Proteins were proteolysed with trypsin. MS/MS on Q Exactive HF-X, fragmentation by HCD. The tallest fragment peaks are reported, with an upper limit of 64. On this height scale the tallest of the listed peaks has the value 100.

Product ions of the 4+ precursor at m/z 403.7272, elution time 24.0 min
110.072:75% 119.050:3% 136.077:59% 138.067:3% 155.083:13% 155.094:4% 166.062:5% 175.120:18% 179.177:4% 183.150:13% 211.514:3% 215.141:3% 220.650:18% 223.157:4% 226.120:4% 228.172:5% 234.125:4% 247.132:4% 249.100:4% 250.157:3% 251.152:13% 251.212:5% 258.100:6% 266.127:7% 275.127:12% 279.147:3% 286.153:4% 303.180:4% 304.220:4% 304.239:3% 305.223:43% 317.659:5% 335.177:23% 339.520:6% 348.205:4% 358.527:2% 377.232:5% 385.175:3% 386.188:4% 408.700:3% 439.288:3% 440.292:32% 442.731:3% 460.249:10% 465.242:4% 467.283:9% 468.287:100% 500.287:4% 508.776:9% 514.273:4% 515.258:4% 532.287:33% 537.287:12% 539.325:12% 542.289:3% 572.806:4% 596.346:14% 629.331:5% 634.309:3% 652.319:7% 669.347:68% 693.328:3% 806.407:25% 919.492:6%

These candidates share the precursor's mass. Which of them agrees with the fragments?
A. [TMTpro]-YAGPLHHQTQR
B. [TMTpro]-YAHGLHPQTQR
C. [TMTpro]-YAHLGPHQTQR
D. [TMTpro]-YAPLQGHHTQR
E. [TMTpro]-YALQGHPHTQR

A
The counts of b and y ions that match are 14 for A, 9 for B, 10 for C, 7 for D and 7 for E.

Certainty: 99%
Peak labels: 110.072: imm(H), 136.077: imm(Y), 155.083: internal GP, 175.120: y1+, 223.157: internal LH-CO, 226.120: internal AGP, 247.132: internal HH-CO, 251.152: internal LH, 266.127: internal HQ, 275.127: internal HH, 286.153: y2-NH3+, 303.180: y2+, 335.177: y5++, 339.520: y8+++, 348.205: internal PLH, 358.527: y9+++, 460.249: y7++, 508.776: y8++, 514.273: y4-H2O+, 515.258: y4-NH3+, 532.287: y4+, 537.287: y9++, 572.806: y10++, 596.346: b3+, 652.319: y5-NH3+, 669.347: y5+, 806.407: y6+, 919.492: y7+